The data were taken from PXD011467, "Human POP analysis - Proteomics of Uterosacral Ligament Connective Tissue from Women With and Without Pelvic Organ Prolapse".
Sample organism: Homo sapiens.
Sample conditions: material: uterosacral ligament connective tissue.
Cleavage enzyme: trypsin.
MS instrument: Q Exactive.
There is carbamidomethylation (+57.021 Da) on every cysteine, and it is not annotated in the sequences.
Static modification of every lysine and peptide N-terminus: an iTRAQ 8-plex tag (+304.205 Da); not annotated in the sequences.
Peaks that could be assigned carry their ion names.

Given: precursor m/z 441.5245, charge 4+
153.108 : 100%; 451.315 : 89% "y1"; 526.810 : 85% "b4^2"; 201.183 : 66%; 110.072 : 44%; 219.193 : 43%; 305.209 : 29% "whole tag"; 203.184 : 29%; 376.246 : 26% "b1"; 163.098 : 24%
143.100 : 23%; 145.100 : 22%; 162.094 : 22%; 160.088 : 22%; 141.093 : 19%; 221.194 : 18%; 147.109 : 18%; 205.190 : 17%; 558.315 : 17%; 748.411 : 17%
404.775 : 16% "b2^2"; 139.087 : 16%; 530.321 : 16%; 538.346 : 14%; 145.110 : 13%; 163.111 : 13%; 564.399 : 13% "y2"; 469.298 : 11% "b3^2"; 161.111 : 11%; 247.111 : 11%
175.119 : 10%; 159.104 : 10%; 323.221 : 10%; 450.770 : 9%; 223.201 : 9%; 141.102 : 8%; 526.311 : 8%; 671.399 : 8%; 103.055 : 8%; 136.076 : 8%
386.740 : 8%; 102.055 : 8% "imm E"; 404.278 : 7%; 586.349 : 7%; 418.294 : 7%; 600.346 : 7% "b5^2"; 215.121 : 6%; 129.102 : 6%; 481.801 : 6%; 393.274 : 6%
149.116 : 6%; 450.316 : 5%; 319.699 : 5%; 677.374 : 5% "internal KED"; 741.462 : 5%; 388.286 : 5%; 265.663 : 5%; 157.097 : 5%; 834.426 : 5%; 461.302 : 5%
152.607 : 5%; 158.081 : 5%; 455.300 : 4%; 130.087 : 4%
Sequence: AKEDFLK (99%)
Formula: C60[13C]21H135N18[15N]3O21
Calculated monoisotopic mass: 1762.0757 Da
Error: -3.9 ppm
Explained intensity: 27%
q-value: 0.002
Neutral mass: 1762.069 Da
Stretches of unproven order: none